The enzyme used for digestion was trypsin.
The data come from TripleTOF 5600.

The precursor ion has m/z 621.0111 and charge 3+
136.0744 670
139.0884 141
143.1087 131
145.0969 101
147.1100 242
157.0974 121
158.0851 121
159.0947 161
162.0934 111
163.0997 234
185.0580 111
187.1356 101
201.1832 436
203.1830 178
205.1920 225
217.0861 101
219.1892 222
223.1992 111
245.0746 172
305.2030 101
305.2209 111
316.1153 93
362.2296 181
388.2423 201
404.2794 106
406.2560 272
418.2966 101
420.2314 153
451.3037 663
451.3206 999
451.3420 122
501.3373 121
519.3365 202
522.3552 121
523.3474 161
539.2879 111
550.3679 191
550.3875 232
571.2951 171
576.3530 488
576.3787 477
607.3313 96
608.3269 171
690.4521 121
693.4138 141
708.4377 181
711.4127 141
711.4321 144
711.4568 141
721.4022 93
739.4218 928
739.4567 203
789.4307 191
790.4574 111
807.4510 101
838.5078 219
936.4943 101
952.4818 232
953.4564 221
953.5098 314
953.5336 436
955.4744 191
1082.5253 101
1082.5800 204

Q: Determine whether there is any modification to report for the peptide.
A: Reportable modification: yes; an iTRAQ 8-plex tag on the N-terminus and an iTRAQ 8-plex tag on K12.

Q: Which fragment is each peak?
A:
* 451.3206 = y1
* 550.3875 = y2
* 406.2560 = b1
* 519.3365 = b2
* 739.4218 = b4
* 838.5078 = b5
* 953.5336 = b6
* 1082.5800 = b7
* 690.4521 = y4-H2O
* 501.3373 = b2-H2O
* 711.4321 = a4
* 316.1153 = internal DEA
* 136.0744 = imm(Y)

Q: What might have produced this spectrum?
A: (itraq8)-TLGYVDEAGTVK(itraq8)
Probability correct: 0.90
Could also be: n/a

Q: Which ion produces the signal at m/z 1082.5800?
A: Peak m/z 1082.5800 -> b7: the first 7 residues (TLGYVDE), charge 1+.

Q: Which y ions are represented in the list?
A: y1 and y2.

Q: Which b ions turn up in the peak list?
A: b1, b2, b4, b5, b6 and b7.